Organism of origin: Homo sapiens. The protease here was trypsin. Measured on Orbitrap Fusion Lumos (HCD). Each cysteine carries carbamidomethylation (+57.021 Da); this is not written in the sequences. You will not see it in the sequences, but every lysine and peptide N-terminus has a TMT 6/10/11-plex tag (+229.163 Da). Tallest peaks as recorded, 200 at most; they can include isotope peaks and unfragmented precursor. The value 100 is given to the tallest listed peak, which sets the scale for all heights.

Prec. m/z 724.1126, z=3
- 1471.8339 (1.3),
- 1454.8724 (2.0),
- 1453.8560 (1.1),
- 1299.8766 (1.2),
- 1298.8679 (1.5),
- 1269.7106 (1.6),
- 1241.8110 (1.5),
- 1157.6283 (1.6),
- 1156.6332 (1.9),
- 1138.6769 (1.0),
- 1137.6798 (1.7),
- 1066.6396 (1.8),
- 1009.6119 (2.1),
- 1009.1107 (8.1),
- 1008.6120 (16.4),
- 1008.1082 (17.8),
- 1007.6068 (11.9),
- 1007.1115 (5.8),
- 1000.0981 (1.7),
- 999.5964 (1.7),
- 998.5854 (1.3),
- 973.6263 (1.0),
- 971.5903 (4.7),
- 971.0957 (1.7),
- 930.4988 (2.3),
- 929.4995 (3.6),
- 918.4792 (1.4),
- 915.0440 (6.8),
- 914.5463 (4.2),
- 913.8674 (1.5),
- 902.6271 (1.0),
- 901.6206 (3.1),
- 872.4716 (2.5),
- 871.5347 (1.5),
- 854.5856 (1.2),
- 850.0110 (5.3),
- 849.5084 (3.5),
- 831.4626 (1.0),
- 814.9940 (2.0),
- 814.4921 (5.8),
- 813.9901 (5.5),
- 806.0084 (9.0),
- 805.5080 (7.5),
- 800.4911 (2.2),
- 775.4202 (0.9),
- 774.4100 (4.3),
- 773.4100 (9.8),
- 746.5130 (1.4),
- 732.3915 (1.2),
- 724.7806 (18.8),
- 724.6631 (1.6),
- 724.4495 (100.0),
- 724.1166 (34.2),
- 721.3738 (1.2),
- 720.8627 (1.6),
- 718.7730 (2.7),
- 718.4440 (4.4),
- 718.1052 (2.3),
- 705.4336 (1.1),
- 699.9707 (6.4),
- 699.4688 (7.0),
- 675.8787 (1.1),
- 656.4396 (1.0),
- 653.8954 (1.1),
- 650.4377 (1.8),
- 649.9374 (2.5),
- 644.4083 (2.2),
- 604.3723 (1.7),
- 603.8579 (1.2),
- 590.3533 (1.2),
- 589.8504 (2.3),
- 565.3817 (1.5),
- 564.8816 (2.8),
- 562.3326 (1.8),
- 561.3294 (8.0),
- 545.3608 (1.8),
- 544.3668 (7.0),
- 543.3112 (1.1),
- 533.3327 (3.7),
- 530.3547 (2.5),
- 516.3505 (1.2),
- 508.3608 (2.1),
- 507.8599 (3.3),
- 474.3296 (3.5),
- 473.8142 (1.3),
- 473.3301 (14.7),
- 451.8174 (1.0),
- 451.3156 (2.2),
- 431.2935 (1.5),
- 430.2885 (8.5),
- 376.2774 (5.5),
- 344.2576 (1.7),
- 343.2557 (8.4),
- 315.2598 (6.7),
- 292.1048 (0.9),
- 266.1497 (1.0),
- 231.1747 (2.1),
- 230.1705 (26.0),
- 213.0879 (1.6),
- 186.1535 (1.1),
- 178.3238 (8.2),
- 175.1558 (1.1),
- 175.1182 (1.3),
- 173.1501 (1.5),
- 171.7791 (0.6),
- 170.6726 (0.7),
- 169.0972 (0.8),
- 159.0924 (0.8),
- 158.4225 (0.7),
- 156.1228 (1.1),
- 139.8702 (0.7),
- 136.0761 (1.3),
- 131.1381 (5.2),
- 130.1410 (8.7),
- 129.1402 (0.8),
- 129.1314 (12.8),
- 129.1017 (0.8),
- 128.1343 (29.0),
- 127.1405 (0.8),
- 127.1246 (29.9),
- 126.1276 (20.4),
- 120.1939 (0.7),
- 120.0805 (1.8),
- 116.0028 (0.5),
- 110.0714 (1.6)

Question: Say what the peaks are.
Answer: 126.1276 reporter, 127.1246 reporter, 128.1343 reporter, 129.1314 reporter, 129.1402 reporter, 130.1410 reporter, 131.1381 reporter, 169.0972 int. AP, 213.0879 int. PD, 230.1705 tag ion, 231.1747 tag ion isotope, 315.2598 a1, 343.2557 b1, 344.2576 b1 isotope, 376.2774 y1, 430.2885 b2, 431.2935 b2 isotope, 451.3156 y4++, 451.8174 y4++ isotope, 473.3301 y2, 474.3296 y2 isotope, 507.8599 y5++, 508.3608 y5++ isotope, 533.3327 a3, 544.3668 y3, 561.3294 b3, 562.3326 b3 isotope, 564.8816 y6++, 565.3817 y6++ isotope, 649.9374 y8++, 650.4377 y8++ isotope, 699.4688 y9++, 699.9707 y9++ isotope, 718.1052 prec-H2O+++, 718.4440 prec-NH3+++, 718.7730 prec-NH3+++ isotope, 724.1166 prec+++, 773.4100 b5, 774.4100 b5 isotope, 775.4202 b5 2nd isotope, 805.5080 y11++, 806.0084 y11++ isotope, 813.9901 b11++, 814.4921 b11++ isotope, 814.9940 b11++ 2nd isotope, 849.5084 b12++, 850.0110 b12++ isotope, 872.4716 b6, 901.6206 y4, 902.6271 y4 isotope, 914.5463 y13++, 915.0440 y13++ isotope, 929.4995 b7, 930.4988 b7 isotope, 1156.6332 b9, 1157.6283 b9 isotope, 1269.7106 b10, 1298.8679 y8, 1299.8766 y8 isotope

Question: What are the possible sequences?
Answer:
1. ISMPDVGLNLKAPK: 0.99